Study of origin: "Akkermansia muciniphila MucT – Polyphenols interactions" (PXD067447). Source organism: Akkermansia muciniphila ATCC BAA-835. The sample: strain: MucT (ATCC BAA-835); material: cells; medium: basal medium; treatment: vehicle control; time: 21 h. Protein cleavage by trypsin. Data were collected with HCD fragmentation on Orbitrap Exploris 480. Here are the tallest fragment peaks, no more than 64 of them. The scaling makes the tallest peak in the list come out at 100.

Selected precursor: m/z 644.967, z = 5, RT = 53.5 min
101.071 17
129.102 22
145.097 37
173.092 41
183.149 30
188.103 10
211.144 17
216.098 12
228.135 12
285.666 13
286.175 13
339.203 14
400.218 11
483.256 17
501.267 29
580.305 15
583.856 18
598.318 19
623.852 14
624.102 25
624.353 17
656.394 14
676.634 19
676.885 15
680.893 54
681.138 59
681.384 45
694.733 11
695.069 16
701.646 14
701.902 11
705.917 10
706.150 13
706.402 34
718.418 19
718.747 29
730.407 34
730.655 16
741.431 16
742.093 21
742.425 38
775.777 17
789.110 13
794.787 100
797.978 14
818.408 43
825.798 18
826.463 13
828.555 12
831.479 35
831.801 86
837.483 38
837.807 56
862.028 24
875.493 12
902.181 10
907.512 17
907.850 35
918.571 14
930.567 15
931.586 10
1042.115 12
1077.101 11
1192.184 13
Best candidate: TAINTPIQGTAADMIKIAMIHVDKLLKGTR (firm, 99%)
PTMs: none | Formula: C141H246N40O41S2 | Calculated mass: 3219.7836 Da | Matched intensity: 46% | Cleavages seen: 19 of 29 | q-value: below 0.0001 | Protein: DNA polymerase I (polA, B2UNN5)
Fragment annotation: 930.567 y8; 583.856 y10(2+); 705.917 y12(2+); 741.431 y13(2+); 797.978 y14(2+); 862.028 y15(2+); 918.571 y16(2+); 656.394 y17(3+); 694.733 y18(3+); 1077.101 y19(2+); 718.418 y19(3+); 742.093 y20(3+); 775.777 y21(3+); 794.787 y22(3+); 837.483 y23(3+); 907.512 y25(3+); 173.092 b2; 286.175 b3; 400.218 b4; 501.267 b5; 598.318 b6; 483.256 b5-H2O; 580.305 b6-H2O; 145.097 a2; 339.203 internal PIQ; 101.071 imm. Q; 695.069 y18(3+) M+1; 718.747 y19(3+) M+1; 742.425 y20(3+) M+1; 907.850 y25(3+) M+1